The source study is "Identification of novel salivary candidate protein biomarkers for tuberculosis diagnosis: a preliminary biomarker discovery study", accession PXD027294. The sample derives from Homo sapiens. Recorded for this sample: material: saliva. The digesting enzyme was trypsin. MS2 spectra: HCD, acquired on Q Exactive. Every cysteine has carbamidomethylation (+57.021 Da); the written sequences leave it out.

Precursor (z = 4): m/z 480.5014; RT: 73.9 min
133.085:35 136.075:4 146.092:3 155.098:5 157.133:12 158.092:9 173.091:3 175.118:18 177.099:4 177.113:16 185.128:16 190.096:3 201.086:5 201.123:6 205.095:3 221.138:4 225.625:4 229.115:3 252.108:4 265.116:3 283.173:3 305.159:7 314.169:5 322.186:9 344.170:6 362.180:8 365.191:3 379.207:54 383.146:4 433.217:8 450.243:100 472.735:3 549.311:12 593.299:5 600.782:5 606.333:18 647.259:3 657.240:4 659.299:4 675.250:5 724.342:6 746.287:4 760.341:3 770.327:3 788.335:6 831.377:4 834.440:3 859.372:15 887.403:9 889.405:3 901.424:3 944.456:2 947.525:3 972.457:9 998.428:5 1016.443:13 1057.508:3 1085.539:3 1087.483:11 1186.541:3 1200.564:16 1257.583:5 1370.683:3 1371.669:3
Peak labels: 136.075 imm Y, 157.133 a2+, 158.092 y1-NH3+, 173.091 internal AE-CO, 175.118 y1+, 185.128 b2+, 201.086 internal AE, 201.123 internal ID-CO, 205.095 internal GF, 225.625 y4++, 229.115 internal ID, 252.108 internal NH, 305.159 y2-NH3+, 314.169 b3+, 322.186 y2+, 362.180 y3-NH3+, 365.191 internal NHL, 379.207 y3+, 383.146 internal MNH, 433.217 y4-NH3+, 450.243 y4+, 549.311 y5+, 600.782 b10++, 606.333 y6+, 831.377 a7+, 834.440 y8+, 859.372 b7+, 944.456 a8+, 947.525 y9+, 972.457 b8+, 1085.539 b9+, 1200.564 b10+
Match: IAEYMNHLIDIGVAGFR (0.99)
Chemical formula: C87H135N23O24S | Monoisotopic mass: 1917.9771 Da | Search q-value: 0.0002 | Precursor neutral mass: 1917.976 Da